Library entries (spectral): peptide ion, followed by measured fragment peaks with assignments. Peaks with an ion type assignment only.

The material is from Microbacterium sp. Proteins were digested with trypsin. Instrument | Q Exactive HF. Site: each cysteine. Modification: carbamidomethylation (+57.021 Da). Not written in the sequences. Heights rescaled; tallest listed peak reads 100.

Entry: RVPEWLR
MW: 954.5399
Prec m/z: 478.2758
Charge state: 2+
Peak m/z & I(rel) & annotation \\
70.066 & 100 & P immonium \\
72.081 & 48 & V immonium \\
84.045 & 7 & E-H2O immonium \\
86.097 & 59 & L/I immonium \\
102.056 & 4 & E immonium \\
112.087 & 16 & R-NH3 immonium \\
157.109 & 23 & y1-H2O \\
158.092 & 17 & y1-NH3 \\
159.092 & 6 & W immonium \\
175.119 & 88 & y1 \\
256.177 & 4 & b2 \\
271.174 & 4 & y2-NH3 \\
474.287 & 5 & y3 \\
482.275 & 5 & b4 \\
668.356 & 4 & b5 \\
700.383 & 13 & y5 \\
753.450 & 7 & a6 \\
781.448 & 6 & b6 \\
799.464 & 21 & y6 \\
Conf.: 98%

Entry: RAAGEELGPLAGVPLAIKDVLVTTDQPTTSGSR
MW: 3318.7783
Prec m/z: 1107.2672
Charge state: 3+
Peak m/z & I(rel) & annotation \\
244.130 & 6 & int(KD) \\
282.181 & 32 & int(PLA) \\
395.266 & 10 & int(PLAI) \\
456.282 & 7 & int(IKDV) \\
614.290 & 8 & b6 \\
638.388 & 8 & int(PLAIKD) \\
705.356 & 31 & y7 \\
727.377 & 8 & b7 \\
784.395 & 13 & b8 \\
833.413 & 41 & y8 \\
948.439 & 14 & y9 \\
994.530 & 7 & b10 \\
1049.487 & 25 & y10 \\
1065.571 & 13 & b11 \\
1122.589 & 22 & b12 \\
1150.533 & 76 & y11 \\
1193.664 & 17 & a13 \\
1221.661 & 100 & b13 \\
1249.604 & 50 & y12 \\
1362.687 & 44 & y13 \\
1431.809 & 7 & b15 \\
1461.747 & 15 & y14 \\
1502.831 & 16 & b16 \\
1576.785 & 35 & y15 \\
1615.920 & 23 & b17 \\
1817.974 & 6 & y17 \\
Conf.: 99%

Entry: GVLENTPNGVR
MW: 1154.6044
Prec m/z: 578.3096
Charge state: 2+
Peak m/z & I(rel) & annotation \\
86.097 & 100 & L/I immonium \\
129.102 & 48 & a2 \\
157.097 & 27 & b2 \\
175.120 & 19 & y1 \\
215.139 & 21 & int(LE-CO) \\
216.100 & 4 & int(NT) \\
243.134 & 21 & int(LE) \\
270.182 & 16 & b3 \\
542.305 & 45 & y5 \\
643.354 & 18 & y6 \\
740.366 & 6 & y7-NH3 \\
757.396 & 49 & y7 \\
868.427 & 6 & y8-H2O \\
886.431 & 31 & y8 \\
999.517 & 15 & y9 \\
Conf.: 99%

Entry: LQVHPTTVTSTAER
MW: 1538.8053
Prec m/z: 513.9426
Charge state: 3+
Peak m/z & I(rel) & annotation \\
110.072 & 69 & H immonium \\
161.092 & 21 & int(TS-CO) \\
171.077 & 9 & int(TS-H2O) \\
175.119 & 76 & y1 \\
189.087 & 27 & int(TS) \\
199.108 & 7 & int(PT) \\
201.088 & 9 & int(AE) \\
209.140 & 8 & int(VH-CO) \\
235.119 & 11 & int(HP) \\
237.135 & 38 & int(VH) \\
242.150 & 32 & b2 \\
304.162 & 7 & y2 \\
375.200 & 40 & y3 \\
450.282 & 9 & a4 \\
476.247 & 47 & y4 \\
478.278 & 28 & b4 \\
563.278 & 100 & y5 \\
664.326 & 98 & y6 \\
759.416 & 26 & b7-H2O \\
763.399 & 9 & y7 \\
777.424 & 27 & b7 \\
858.492 & 6 & b8-H2O \\
864.447 & 6 & y8 \\
1062.545 & 36 & y10 \\
Conf.: 99%

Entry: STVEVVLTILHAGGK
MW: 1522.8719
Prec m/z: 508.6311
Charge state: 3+
Peak m/z & I(rel) & annotation \\
110.072 & 16 & H immonium \\
129.102 & 7 & y1-H2O \\
161.092 & 50 & a2 \\
171.076 & 24 & b2-H2O \\
171.149 & 30 & int(VV-CO) \\
173.129 & 25 & int(TV-CO) \\
183.113 & 17 & int(TV-H2O) \\
185.165 & 19 & int(VL-CO) \\
187.145 & 9 & int(LT-CO) \\
189.087 & 48 & b2 \\
199.144 & 26 & int(VV) \\
201.123 & 72 & int(TV) \\
209.103 & 6 & int(HA) \\
213.160 & 8 & int(VL) \\
215.139 & 8 & int(LT) \\
229.118 & 100 & int(VE) \\
261.156 & 17 & y3 \\
270.145 & 24 & b3-H2O \\
328.186 & 37 & int(VEV) \\
332.193 & 19 & y4 \\
469.251 & 41 & y5 \\
582.335 & 32 & y6 \\
695.419 & 21 & y7 \\
796.464 & 55 & y8 \\
909.552 & 45 & y9 \\
1008.619 & 16 & y10 \\
Conf.: 99%